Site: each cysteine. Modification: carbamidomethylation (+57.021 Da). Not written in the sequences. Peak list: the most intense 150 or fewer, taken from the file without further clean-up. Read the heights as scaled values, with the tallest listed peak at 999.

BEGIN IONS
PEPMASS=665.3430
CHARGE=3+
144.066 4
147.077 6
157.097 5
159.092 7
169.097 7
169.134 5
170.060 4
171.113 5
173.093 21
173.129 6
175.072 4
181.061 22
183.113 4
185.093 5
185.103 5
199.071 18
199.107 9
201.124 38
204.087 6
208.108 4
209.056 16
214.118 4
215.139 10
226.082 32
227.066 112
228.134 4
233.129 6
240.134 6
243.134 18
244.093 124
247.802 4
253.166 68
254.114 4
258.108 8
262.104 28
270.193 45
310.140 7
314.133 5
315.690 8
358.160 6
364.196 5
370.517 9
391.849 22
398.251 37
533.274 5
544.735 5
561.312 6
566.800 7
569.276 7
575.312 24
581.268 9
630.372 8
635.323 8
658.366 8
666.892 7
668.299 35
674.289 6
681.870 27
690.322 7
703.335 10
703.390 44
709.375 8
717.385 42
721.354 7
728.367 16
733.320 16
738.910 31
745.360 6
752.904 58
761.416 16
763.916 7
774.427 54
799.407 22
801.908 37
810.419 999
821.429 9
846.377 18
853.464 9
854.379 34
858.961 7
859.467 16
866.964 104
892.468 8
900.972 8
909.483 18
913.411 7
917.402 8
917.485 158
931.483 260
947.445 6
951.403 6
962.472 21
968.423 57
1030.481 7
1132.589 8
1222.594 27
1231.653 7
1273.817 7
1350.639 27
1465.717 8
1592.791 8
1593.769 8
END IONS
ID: LRQPYYATRVNAADIEN
Match probability: 99%
Modifications: none
Error: +2.7 ppm
Intensity explained: 62%
Bonds covered: 12 of 16
Protein match: Tyrosine-protein phosphatase non-receptor type 6 (Ptpn6, P29351)
Residues: 209-225
Protein's organism: Mus musculus
Neutral mass: 1993.007 Da
Order not shown by the fragments: L1-R2, P4-Y5, T8-R9, V10-N11
Fragment ions:
  173.093 AT internal
  214.118 VN internal
  215.139 IE-CO internal
  243.134 IE internal
  244.093 y2-H2O
  253.166 b2-NH3
  258.108 AAD internal
  262.104 y2
  270.193 b2
  358.160 y3-NH3
  398.251 b3
  566.800 b9-NH3++
  575.312 b9++
  630.372 a5
  658.366 b5
  681.870 b11++
  717.385 b12++
  752.904 b13++
  801.908 b14-NH3++
  810.419 b14++
  821.429 b6
  866.964 b15++
  892.468 b7
  931.483 b16++
  1132.589 b9-NH3
  1231.653 b10-NH3

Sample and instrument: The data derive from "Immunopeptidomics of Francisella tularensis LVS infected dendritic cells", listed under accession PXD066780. Keep in mind that nobody digested this sample with a protease before measuring it. These spectra were measured on Q Exactive.